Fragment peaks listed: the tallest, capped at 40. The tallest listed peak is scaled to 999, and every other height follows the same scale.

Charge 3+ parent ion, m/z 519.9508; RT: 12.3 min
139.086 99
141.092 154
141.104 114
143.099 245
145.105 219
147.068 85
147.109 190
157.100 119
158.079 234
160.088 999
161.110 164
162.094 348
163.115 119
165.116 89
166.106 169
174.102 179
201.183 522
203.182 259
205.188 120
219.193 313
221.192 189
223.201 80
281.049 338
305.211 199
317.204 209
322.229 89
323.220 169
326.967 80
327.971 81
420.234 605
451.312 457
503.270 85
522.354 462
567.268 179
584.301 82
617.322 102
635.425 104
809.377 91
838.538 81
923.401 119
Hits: {"(+304.21)-DM(+15.99)NQNLAK(+304.21)": "99%"}
Mods: an iTRAQ 8-plex tag on the N-terminus, oxidation on M2 and an iTRAQ 8-plex tag on K8
Molecular formula: C51[13C]14H112N18[15N]2O21S
Calculated mass: 1556.8442 Da
Mass error: -8.7 ppm
Cleavages seen: 5 of 7
Protein match: Monofunctional C1-tetrahydrofolate synthase, mitochondrial (Mthfd1l, Q3V3R1)
Location: 112-119
Taxon: Mus musculus
Stretches of unproven order: N3-N5
Fragment ions: 451.312 -> y1, 522.354 -> y2, 635.425 -> y3, 420.234 -> b1, 567.268 -> b2, 923.401 -> b5, 503.270 -> b2-CH4SO, 305.211 -> tag ion

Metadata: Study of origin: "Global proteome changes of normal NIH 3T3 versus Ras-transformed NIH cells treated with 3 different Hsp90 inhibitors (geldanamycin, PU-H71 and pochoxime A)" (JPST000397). The material is from Mus musculus. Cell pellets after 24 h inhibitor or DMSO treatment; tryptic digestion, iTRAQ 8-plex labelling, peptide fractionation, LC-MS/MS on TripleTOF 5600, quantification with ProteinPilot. Peptides were produced with trypsin as the protease. Instrument: TripleTOF 5600.